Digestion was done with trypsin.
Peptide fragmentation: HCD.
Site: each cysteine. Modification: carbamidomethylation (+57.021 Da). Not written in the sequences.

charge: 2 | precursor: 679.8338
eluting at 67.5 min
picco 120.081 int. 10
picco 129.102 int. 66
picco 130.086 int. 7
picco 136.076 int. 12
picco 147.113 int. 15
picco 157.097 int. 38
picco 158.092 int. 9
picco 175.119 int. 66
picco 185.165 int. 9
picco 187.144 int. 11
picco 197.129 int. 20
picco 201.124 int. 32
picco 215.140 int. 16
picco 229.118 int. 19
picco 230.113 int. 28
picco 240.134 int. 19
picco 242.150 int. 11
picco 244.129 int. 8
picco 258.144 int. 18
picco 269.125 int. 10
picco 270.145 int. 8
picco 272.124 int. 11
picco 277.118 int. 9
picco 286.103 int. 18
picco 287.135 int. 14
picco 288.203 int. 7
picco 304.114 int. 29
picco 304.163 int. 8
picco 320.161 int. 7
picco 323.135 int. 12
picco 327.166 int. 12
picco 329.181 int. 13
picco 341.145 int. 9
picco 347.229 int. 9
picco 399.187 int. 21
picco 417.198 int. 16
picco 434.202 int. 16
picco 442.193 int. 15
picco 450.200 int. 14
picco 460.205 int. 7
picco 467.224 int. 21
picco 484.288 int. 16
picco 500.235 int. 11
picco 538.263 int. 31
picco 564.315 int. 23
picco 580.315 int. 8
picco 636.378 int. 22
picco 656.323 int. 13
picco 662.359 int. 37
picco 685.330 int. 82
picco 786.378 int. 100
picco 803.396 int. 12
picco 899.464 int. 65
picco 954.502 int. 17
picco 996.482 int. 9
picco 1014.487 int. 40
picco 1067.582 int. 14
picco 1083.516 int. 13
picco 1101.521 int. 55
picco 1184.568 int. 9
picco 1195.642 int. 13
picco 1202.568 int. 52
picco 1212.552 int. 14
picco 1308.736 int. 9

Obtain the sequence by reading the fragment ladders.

A precursor at m/z 679.8338 with charge 2+ means a neutral mass of 1357.653 Da.

The y ions, taken from the C-terminus, build up from water plus a proton (19.018):
y1 175.119: +156.101 = R
y2 304.163: +129.044 = E
y3 467.224: +163.061 = Y
y4 538.263: +71.039 = A
y5 685.330: +147.067 = F
y6 786.378: +101.048 = T
y7 899.464: +113.086 = L/I
y8 1014.487: +115.023 = D
y9 1101.521: +87.034 = S
y10 1202.568: +101.047 = T
The last y ion falls 156.09 short of MH+, which corresponds to maybe R, or G + V; order not shown

b ladder as read from the N-terminus, with a proton (1.007) as the base:
b 157.097: +156.090 = maybe R, or G + V; order not shown
b 258.144: +101.047 = T
b 460.205: +202.061 = maybe A + M, or D + S; order not shown

The steps fix {156.090}TSDLTFAYER, where a mass stands for residues that they leave open. L stands for leucine or isoleucine, which have the same mass.

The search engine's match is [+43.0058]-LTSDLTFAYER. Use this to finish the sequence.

The gap of 156.090 is [+43.0058]-L, calculated 156.090.
Total: 1357.651 Da calculated, 1357.653 Da from the precursor.

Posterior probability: 0.99
Matched peaks: Imm-F 120.081 | a1 129.102 | Imm-Y 136.076 | b1 157.097 | y1-17 158.092 | y1 175.119 | internal-LT-28 187.144 | internal-LT-18 197.129 | internal-DL-28 201.124 | internal-LT 215.140 | internal-DL 229.118 | b2-18 240.134 | b2 258.144 | internal-TSD-18 286.103 | y2-17 287.135 | internal-TSD 304.114 | y2 304.163 | internal-TFA 320.161 | b3-18 327.166 | internal-TSDL 417.198 | b4-18 442.193 | y3-17 450.200 | b4 460.205 | y3 467.224 | y4 538.263 | b6-18 656.323 | y5 685.330 | y6 786.378 | b7-18 803.396 | y7 899.464 | y8-18 996.482 | y8 1014.487 | y9-18 1083.516 | y9 1101.521 | y10 1202.568